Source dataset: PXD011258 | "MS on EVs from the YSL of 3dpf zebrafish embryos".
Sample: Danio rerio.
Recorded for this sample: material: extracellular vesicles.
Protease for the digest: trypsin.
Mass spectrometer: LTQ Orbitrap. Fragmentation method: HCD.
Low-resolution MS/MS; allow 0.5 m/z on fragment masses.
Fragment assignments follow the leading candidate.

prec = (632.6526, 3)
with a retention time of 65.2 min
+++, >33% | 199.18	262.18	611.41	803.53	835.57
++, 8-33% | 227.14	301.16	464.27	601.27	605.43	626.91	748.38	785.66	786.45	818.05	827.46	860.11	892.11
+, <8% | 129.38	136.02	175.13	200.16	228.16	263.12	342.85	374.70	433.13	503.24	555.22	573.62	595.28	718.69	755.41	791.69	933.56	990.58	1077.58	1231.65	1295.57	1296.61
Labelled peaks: {"175.13": "y1", "262.18": "y2", "464.27": "y4", "601.27": "y5", "301.16": "y5++", "748.38": "y6", "374.70": "y6++", "718.69": "y12++", "835.57": "y14++", "892.11": "y15++", "595.28": "y15+++", "227.14": "b2", "827.46": "b7", "990.58": "b8", "1077.58": "b9", "1295.57": "b11", "818.05": "b14++", "199.18": "a2", "626.91": "prec-H2O+++", "136.02": "immonium Y"}
Matches:
1) LISFRPIYSAM[Oxidation]HSDSR | 0.99
Modified residues: oxidation on M11; Elemental formula: C83H130N24O25S; Calculated mass: 1894.9360 Da; Precursor mass error: +0.0 ppm; Bonds covered: 11 of 15; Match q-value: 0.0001; Protein: Crystallin, beta A1b (cryba1b, Q6DGY4); Residues: 93-108; Taxon: Danio rerio; Measured neutral mass: 1894.936 Da; Stretches of unproven order: S3-F4, R5-I7, S13-D14